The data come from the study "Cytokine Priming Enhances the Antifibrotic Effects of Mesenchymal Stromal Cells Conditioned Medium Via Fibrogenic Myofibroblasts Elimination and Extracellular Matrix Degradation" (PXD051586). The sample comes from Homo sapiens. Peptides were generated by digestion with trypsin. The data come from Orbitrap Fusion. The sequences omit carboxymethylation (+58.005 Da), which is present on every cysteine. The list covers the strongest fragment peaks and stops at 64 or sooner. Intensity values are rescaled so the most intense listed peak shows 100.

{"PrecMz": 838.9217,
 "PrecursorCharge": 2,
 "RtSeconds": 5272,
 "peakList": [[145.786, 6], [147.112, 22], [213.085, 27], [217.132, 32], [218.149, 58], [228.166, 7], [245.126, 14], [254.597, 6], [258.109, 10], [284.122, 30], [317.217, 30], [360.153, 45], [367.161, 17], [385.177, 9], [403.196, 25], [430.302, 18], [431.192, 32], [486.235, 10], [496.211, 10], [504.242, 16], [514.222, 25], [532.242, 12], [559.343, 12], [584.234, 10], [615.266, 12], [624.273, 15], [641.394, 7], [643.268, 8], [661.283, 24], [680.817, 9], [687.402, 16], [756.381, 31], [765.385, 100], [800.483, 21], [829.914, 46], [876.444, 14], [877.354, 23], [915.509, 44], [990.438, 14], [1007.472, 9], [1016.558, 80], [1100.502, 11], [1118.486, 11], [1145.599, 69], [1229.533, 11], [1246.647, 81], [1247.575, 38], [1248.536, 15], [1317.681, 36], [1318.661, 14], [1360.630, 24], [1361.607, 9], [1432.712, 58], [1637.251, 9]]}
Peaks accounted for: 147.112 = y1; 213.085 = int. PD; 217.132 = a2; 218.149 = y2; 245.126 = b2; 258.109 = int. QE; 284.122 = int. PDA; 317.217 = y3; 360.153 = b3; 403.196 = a4; 430.302 = y4; 431.192 = b4; 504.242 = a5; 514.222 = b5-H2O; 532.242 = b5; 559.343 = y5; 643.268 = b6-H2O; 661.283 = b6; 687.402 = y6; 756.381 = y14-H2O 2+; 765.385 = y14 2+; 800.483 = y7; 829.914 = parent-H2O 2+; 877.354 = b8; 915.509 = y8; 990.438 = b9; 1016.558 = y9; 1118.486 = b10; 1145.599 = y10; 1229.533 = b11-H2O; 1246.647 = y11; 1317.681 = y12; 1360.630 = b12; 1432.712 = y13
Assignment: FPDATETDLQELVAK 99%
Mods: none
Monoisotopic mass: 1675.8305 Da
Mass error: -1.0 ppm
Matched intensity: 82%
Cleavages seen: 14 of 14
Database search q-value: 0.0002
Protein match: Vitamin D-binding protein (GC, Q3MHN5)
Location: 429-443
Protein's organism: Bos taurus
Observed mass: 1675.829 Da
Residues whose order the peaks leave open: none